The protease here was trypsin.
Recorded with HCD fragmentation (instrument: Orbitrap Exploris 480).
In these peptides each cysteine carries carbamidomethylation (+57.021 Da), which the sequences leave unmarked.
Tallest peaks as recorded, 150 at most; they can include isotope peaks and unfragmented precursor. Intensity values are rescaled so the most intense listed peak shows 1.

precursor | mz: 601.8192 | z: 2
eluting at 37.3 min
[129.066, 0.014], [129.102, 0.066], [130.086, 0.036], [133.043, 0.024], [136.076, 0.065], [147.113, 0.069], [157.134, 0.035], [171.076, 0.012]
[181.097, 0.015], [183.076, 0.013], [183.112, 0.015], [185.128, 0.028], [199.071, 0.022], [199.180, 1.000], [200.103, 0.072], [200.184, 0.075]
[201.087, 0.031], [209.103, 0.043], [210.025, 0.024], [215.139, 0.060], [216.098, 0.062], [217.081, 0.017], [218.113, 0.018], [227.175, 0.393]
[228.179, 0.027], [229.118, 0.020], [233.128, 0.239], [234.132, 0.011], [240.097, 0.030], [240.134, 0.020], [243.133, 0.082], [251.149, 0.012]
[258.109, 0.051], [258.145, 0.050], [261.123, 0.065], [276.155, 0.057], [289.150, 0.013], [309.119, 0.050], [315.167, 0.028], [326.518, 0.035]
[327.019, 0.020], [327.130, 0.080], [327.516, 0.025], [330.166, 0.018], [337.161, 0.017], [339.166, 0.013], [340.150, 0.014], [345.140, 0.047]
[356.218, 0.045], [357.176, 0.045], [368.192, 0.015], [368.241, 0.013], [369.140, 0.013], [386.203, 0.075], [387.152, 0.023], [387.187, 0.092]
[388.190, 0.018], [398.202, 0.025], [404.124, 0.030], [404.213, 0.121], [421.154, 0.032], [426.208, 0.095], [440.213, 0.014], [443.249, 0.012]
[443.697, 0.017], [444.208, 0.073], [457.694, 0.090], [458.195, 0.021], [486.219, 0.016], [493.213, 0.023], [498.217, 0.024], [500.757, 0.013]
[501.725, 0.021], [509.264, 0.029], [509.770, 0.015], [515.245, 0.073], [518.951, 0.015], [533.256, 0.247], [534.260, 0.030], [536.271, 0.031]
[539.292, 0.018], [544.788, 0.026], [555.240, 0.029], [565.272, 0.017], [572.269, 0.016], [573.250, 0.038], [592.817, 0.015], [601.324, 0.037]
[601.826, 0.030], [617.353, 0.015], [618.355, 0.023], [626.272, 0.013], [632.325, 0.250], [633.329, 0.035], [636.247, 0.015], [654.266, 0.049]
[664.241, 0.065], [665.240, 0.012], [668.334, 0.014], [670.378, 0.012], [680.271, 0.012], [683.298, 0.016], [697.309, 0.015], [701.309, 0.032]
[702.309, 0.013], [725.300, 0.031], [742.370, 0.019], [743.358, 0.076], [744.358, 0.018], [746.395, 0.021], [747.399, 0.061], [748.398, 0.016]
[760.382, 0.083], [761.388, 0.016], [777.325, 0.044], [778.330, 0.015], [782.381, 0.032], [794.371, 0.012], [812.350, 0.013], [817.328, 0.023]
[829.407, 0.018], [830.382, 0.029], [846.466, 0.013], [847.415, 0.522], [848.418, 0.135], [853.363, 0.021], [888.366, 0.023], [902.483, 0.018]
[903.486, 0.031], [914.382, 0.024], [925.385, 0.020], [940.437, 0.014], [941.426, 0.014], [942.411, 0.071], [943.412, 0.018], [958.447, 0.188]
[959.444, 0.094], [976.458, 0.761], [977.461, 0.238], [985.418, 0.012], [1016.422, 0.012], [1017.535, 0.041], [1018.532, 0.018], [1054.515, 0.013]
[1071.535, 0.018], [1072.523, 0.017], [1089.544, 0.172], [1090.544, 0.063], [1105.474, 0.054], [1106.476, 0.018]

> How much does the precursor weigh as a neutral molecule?
(m/z − 1.00728) × 2 = 1201.624 Da.

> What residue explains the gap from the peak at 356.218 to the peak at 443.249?
Peak-to-peak difference 87.031; matches serine (S), residue mass 87.032.

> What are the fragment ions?
147.113 (y1) | 276.155 (y2) | 404.213 (y3) | 533.256 (y4) | 632.325 (y5) | 760.382 (y6) | 847.415 (y7) | 976.458 (y8) | 1089.544 (y9) | 227.175 (b2) | 356.218 (b3) | 443.249 (b4) | 670.378 (b6) | 129.102 (y1-H2O) | 130.086 (y1-NH3) | 258.145 (y2-H2O) | 386.203 (y3-H2O) | 387.187 (y3-NH3) | 515.245 (y4-H2O) | 742.370 (y6-H2O) | 743.358 (y6-NH3) | 829.407 (y7-H2O) | 830.382 (y7-NH3) | 958.447 (y8-H2O) | 1071.535 (y9-H2O) | 1072.523 (y9-NH3) | 536.271 (y9-H2O^2+) | 199.180 (a2) | 592.817 (p-H2O^2+) | 199.071 (int(ES-H2O)) | 215.139 (int(LE-CO)) | 216.098 (int(SQ)) | 217.081 (int(ES)) | 229.118 (int(VE)) | 240.097 (int(EQ-H2O)) | 243.133 (int(LE)) | 258.109 (int(EQ)) | 315.167 (int(SQV)) | 327.130 (int(ESQ-H2O)) | 330.166 (int(LES)) | 339.166 (int(QVE-H2O)) | 345.140 (int(ESQ)) | 357.176 (int(QVE)) | 369.140 (int(EQE-H2O)) | 387.152 (int(EQE)) | 444.208 (int(ESQV)) | 486.219 (int(VEQE)) | 200.184 (a2 isotope) | 228.179 (b2 isotope) | 388.190 (y3-NH3 isotope) | 534.260 (y4 isotope) | 633.329 (y5 isotope) | 744.358 (y6-NH3 isotope) | 761.388 (y6 isotope) | 848.418 (y7 isotope) | 959.444 (y8-H2O isotope) | 977.461 (y8 isotope) | 1090.544 (y9 isotope)

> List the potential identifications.
LLESQVEQEK (0.99)

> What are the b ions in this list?
b2, b3, b4 and b6.

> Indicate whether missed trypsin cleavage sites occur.
None were missed.

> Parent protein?
Kinesin-related protein 4-like (LOC113502691, A0A7E5WHH8), residues 1536 to 1545 (shared; other genes: 1).